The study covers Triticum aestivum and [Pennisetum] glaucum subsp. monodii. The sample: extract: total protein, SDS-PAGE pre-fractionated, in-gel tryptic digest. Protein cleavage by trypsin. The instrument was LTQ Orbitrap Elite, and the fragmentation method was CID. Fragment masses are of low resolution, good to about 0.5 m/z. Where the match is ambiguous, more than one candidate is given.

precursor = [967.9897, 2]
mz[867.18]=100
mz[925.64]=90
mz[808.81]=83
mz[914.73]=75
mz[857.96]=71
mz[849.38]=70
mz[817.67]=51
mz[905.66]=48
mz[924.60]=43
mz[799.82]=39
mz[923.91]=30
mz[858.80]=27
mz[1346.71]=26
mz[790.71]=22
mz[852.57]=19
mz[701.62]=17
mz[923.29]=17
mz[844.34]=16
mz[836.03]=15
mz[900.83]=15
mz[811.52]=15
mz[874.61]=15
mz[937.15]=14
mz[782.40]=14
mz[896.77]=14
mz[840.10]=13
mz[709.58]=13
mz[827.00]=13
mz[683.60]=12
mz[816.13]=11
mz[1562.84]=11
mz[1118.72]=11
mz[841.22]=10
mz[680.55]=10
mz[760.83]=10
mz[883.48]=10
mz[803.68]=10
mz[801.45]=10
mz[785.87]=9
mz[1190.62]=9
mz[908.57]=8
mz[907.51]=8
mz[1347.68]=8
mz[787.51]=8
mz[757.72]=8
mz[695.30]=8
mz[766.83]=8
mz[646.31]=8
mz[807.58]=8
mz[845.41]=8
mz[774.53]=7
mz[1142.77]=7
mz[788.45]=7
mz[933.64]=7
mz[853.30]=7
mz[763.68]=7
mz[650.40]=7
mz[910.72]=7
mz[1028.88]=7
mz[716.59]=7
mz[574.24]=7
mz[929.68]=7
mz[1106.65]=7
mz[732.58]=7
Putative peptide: TRDLGGTSTTQEVTDAVIA (speculative)
Measured neutral mass: 1933.965 Da
Ions assigned: b17²⁺ = 867.18, y8 = 817.67, b18²⁺ = 923.91, b13 = 1346.71, b7 = 701.62, b7-H2O = 683.60, b15 or y16 = 1562.84, b11 = 1118.72, b13+i = 1347.68, y10-H2O = 1028.88